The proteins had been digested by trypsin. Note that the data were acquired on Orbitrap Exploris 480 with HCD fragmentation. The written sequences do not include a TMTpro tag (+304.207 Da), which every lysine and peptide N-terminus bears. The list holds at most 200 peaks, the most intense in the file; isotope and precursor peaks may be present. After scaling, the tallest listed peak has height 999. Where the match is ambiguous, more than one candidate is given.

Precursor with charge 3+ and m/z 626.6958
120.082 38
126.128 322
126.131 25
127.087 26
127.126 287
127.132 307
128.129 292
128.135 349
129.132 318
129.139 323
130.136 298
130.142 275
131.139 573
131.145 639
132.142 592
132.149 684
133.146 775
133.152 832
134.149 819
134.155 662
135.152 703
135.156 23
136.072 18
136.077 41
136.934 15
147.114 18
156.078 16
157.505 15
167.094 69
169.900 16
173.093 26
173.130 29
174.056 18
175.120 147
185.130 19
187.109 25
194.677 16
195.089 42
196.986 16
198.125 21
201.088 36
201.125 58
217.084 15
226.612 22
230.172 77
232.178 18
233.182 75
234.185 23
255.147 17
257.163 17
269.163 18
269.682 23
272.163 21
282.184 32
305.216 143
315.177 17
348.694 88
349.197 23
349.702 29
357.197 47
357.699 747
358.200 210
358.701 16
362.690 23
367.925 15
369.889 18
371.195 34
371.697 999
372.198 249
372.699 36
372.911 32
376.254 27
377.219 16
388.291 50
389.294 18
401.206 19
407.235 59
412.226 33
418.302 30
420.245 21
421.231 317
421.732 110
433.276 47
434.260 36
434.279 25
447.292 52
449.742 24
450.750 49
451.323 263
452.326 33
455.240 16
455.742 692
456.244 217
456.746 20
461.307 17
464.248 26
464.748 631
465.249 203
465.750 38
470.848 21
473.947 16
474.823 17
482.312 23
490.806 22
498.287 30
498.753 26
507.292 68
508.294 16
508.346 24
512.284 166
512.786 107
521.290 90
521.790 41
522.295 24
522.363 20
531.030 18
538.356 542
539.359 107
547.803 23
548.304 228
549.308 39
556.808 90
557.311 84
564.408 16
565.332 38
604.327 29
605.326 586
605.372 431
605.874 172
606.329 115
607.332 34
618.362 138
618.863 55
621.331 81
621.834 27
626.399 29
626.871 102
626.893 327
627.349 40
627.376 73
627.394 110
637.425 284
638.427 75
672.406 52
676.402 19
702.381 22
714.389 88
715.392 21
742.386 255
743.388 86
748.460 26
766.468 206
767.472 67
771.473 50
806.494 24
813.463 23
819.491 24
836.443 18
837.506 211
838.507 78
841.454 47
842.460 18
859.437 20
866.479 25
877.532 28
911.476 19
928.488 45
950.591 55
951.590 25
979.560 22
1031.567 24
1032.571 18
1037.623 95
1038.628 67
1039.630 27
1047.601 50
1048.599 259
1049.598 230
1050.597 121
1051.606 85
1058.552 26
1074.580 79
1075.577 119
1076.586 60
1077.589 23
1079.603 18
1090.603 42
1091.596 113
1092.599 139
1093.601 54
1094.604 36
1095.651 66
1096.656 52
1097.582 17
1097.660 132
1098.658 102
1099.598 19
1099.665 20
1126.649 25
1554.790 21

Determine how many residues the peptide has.
12 residues in total.

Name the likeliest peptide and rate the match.
QDGHVSLAEVSK
Reliability: very strong, 99%

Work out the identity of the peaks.
126.128 = reporter ion; 126.131 = reporter ion; 127.126 = reporter ion; 127.132 = reporter ion; 128.129 = reporter ion; 128.135 = reporter ion; 129.132 = reporter ion; 129.139 = reporter ion; 130.136 = reporter ion; 130.142 = reporter ion; 131.139 = reporter ion; 131.145 = reporter ion; 132.142 = reporter ion; 132.149 = reporter ion; 133.146 = reporter ion; 133.152 = reporter ion; 134.149 = reporter ion; 134.155 = reporter ion; 135.152 = reporter ion; 135.156 = reporter ion; 167.094 = int(GH-CO); 173.093 = int(AE-CO); 173.130 = int(SL-CO); 185.130 = int(LA); 187.109 = int(VS); 195.089 = int(GH); 201.088 = int(AE); 201.125 = int(SL); 269.682 = y2²⁺; 272.163 = int(SLA); 305.216 = intact tag; 362.690 = b4-H2O²⁺; 371.697 = b4²⁺; 372.198 = b4²⁺ 13C; 372.699 = b4²⁺ 13C2; 401.206 = int(SLAE); 412.226 = b5-H2O²⁺; 421.231 = b5²⁺; 421.732 = b5²⁺ 13C; 433.276 = b1; 434.279 = b1 13C; 451.323 = y1; 452.326 = y1 13C; 455.742 = b6-H2O²⁺; 456.244 = b6-H2O²⁺ 13C; 456.746 = b6-H2O²⁺ 13C2; 464.748 = b6²⁺; 465.249 = b6²⁺ 13C; 465.750 = b6²⁺ 13C2; 512.284 = b7-H2O²⁺; 512.786 = b7-H2O²⁺ 13C; 521.290 = b7²⁺; 521.790 = b7²⁺ 13C; 522.295 = b7²⁺ 13C2; 538.356 = y2; 539.359 = y2 13C; 547.803 = b8-H2O²⁺; 548.304 = b2; 549.308 = b2 13C; 556.808 = b8²⁺; 557.311 = b8²⁺ 13C; 605.326 = b3; 606.329 = b3 13C; 607.332 = b3 13C2; 621.331 = b9²⁺; 621.834 = b9²⁺ 13C; 637.425 = y3; 638.427 = y3 13C; 714.389 = a4; 715.392 = a4 13C; 742.386 = b4; 743.388 = b4 13C; 748.460 = y4-H2O; 766.468 = y4; 767.472 = y4 13C; 813.463 = a5; 819.491 = y5-H2O; 837.506 = y5; 838.507 = y5 13C; 841.454 = b5; 842.460 = b5 13C; 928.488 = b6; 950.591 = y6; 951.590 = y6 13C; 1037.623 = y7; 1038.628 = y7 13C; 1039.630 = y7 13C2

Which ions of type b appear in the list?
b1, b2, b3, b4, b5, b6, b7, b8 and b9.

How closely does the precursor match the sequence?
Calc. m/z 626.6907, error +8.1 ppm.

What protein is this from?
Calmin (Clmn, Q8C5W0), residues 463 to 474.